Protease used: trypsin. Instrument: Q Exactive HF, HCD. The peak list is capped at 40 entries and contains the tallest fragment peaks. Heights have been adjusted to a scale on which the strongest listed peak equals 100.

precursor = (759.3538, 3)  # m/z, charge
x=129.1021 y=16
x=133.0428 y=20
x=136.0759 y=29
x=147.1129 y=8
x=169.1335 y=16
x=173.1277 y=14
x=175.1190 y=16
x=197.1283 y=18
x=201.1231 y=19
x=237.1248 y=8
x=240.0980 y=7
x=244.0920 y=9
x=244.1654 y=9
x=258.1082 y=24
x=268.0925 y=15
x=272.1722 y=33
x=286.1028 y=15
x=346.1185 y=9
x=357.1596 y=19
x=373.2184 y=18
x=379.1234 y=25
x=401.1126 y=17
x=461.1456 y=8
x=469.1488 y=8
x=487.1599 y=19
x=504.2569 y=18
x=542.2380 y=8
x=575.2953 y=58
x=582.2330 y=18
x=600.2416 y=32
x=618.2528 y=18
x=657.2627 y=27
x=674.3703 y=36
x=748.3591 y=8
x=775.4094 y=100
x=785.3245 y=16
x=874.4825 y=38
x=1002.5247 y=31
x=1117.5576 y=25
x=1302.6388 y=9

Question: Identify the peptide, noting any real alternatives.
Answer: QEC[Carbamidomethyl]SIPVC[Carbamidomethyl]GQDQVTVAMTPR
Reliability: 0.99

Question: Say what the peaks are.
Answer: y1 (175.1190), y2 (272.1722), y3 (373.2184), y4 (504.2569), y5 (575.2953), y6 (674.3703), y7 (775.4094), y8 (874.4825), y9 (1002.5247), y10 (1117.5576), y12 (1302.6388), b2 (258.1082), b5 (618.2528), b2-H2O (240.0980), b3-NH3 (401.1126), b4-H2O (487.1599), b5-H2O (600.2416), PV-CO internal (169.1335), SI-CO internal (173.1277), PV internal (197.1283), SI internal (201.1231), QD internal (244.0920), C[Carbamidomethyl]GQ internal (346.1185), PVC[Carbamidomethyl] internal (357.1596), C[Carbamidomethyl]GQD internal (461.1456), PVC[Carbamidomethyl]GQ internal (542.2380), PVC[Carbamidomethyl]GQD internal (657.2627), imm C(cam) (133.0428)

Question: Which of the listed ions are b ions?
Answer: b2 and b5.

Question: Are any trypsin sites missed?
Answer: None present.